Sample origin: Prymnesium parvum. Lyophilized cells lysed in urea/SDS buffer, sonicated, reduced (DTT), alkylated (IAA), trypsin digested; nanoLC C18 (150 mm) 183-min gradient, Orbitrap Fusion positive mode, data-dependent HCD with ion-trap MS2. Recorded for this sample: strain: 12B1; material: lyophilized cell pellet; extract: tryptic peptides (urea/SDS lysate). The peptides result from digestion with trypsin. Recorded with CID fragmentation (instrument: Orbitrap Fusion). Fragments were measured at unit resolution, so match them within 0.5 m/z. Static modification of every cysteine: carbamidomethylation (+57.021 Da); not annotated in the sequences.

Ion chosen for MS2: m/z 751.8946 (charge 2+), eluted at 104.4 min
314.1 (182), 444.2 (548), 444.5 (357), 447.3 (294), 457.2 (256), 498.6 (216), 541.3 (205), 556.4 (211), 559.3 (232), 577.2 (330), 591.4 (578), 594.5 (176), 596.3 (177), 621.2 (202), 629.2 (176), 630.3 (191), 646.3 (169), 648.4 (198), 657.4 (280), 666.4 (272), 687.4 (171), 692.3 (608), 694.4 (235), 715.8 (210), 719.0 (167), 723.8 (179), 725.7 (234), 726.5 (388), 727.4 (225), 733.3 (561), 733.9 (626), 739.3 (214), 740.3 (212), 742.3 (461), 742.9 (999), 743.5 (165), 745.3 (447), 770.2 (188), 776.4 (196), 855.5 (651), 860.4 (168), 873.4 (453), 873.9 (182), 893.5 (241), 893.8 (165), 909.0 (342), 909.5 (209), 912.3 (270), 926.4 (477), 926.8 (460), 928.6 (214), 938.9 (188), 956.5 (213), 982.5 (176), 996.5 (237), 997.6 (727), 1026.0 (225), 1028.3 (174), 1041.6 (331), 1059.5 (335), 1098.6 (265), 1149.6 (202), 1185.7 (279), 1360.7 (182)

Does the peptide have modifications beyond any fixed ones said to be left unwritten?
No, none to report.

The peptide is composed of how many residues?
14 amino acid residues.

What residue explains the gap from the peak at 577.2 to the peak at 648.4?
Taking the difference yields 71.2, in agreement with alanine (A), residue mass 71.0.

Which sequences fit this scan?
FGLSTAAYTFPSLK [0.99]

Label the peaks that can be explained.
444.2 is y4+, 559.3 is b6-H2O+, 577.2 is b6+, 591.4 is y5+, 630.3 is b7-H2O+, 648.4 is b7+, 692.3 is y6+, 742.9 is precursor-H2O++, 855.5 is y7+, 909.5 is y8-NH3+, 912.3 is b9+, 926.4 is y8+, 997.6 is y9+, 1041.6 is b10-H2O+, 1059.5 is b10+, 1098.6 is y10+, 1185.7 is y11+

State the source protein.
Altered inheritance of mitochondria protein 24, mitochondrial (AB1Y20_002566, A0AB34J9F1), residues 142 to 155.

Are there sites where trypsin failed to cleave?
Missed sites: 0.

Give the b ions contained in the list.
b6, b7, b9 and b10.